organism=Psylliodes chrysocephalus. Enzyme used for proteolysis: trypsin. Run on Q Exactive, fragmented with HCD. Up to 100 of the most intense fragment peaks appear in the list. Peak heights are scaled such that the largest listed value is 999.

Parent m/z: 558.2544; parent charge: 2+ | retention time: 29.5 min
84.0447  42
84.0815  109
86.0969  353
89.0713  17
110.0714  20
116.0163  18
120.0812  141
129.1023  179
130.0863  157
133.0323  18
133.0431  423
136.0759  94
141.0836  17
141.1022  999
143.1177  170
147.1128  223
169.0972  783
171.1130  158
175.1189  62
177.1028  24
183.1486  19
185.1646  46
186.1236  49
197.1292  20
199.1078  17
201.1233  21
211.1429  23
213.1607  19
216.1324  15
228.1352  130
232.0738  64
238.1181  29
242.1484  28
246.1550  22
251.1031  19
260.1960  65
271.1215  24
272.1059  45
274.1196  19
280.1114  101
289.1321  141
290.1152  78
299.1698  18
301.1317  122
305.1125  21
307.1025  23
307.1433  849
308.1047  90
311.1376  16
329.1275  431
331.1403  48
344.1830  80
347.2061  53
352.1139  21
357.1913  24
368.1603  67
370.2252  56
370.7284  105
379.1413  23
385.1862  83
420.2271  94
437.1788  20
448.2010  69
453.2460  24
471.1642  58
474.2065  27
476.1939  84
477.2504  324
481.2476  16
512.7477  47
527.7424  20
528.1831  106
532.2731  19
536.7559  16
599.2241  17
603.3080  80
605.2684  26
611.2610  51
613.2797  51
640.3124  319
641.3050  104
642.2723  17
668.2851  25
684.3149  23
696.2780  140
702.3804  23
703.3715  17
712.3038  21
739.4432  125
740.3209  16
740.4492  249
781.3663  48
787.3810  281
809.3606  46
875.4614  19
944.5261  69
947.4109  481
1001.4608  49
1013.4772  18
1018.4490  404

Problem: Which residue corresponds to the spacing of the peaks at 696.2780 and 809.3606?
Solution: Measured gap 113.0826 versus residue mass 113.0841: a match to leucine or isoleucine (L/I).

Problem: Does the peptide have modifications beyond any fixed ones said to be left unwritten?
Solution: Yes, the peptide carries carbamidomethylation on C3 and carbamidomethylation on C8.

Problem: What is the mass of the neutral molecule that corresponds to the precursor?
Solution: A neutral mass of 1114.494 Da follows from (m/z − 1.00728) × 2.

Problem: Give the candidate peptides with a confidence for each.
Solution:
- PAC(+57.02)FYGIC(+57.02)K	very high

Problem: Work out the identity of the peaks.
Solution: 84.0815 -> imm(K-NH3), 86.0969 -> imm(L/I), 120.0812 -> imm(F), 129.1023 -> y1-H2O, 130.0863 -> y1-NH3, 133.0431 -> imm(C(cam)), 136.0759 -> imm(Y), 141.1022 -> a2, 143.1177 -> int(GI-CO), 147.1128 -> y1, 169.0972 -> b2, 171.1130 -> int(GI), 232.0738 -> int(AC(+57.02)), 274.1196 -> int(IC(+57.02)), 280.1114 -> int(C(+57.02)F-CO), 289.1321 -> y2-H2O, 290.1152 -> y2-NH3, 301.1317 -> a3, 307.1433 -> y2, 308.1047 -> int(C(+57.02)F), 311.1376 -> int(FY), 329.1275 -> b3, 368.1603 -> int(FYG), 379.1413 -> int(AC(+57.02)F), 420.2271 -> y3, 448.2010 -> a4, 474.2065 -> y7^2+, 476.1939 -> b4, 477.2504 -> y4, 481.2476 -> int(FYGI), 640.3124 -> y5, 668.2851 -> a6, 696.2780 -> b6, 781.3663 -> a7, 787.3810 -> y6, 809.3606 -> b7, 947.4109 -> y7, 1018.4490 -> y8

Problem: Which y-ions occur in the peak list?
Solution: y1, y2, y3, y4, y5, y6, y7 and y8.

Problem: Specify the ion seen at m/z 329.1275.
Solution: m/z 329.1275 is due to b3, that is, the first 3 residues (PAC), charge 1+.

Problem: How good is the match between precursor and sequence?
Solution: The calculated m/z equals 558.2543; accordingly, the error equals +0.2 ppm.

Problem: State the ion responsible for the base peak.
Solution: m/z 141.1022, ion a2, the first 2 residues (PA), charge 1+, minus CO.